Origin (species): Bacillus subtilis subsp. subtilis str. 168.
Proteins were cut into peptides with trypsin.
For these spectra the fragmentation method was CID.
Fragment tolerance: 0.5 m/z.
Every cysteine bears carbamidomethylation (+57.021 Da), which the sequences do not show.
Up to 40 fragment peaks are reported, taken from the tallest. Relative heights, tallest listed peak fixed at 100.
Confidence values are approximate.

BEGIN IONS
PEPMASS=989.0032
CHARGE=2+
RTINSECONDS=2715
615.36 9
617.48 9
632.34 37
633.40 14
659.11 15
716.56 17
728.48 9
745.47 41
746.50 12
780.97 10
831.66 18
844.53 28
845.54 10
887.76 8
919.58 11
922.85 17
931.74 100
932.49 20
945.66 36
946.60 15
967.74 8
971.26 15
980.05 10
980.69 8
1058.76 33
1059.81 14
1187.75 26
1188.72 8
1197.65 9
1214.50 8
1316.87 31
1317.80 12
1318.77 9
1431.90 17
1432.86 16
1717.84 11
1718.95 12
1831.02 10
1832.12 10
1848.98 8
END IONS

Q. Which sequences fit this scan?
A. DSLTEDEELTVLSRELK
ID confidence: 0.99
Could also be: -

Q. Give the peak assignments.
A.
  632.34 y5
  745.47 y6
  844.53 y7
  945.66 y8
  1058.76 y9
  1187.75 y10
  1316.87 y11
  659.11 y11++
  1431.90 y12
  716.56 y12++
  780.97 y13++
  831.66 y14++
  931.74 y16++
  919.58 b8
  1717.84 b15
  1831.02 b16
  615.36 y5-NH3
  728.48 y6-NH3
  1214.50 b11-H2O
  980.05 parent-H2O++
  746.50 y6 isotope
  845.54 y7 isotope
  946.60 y8 isotope
  1059.81 y9 isotope
  1188.72 y10 isotope
  1317.80 y11 isotope
  1718.95 b15 isotope
  1832.12 b16 isotope

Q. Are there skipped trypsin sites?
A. 1, on the C-terminal side of R14.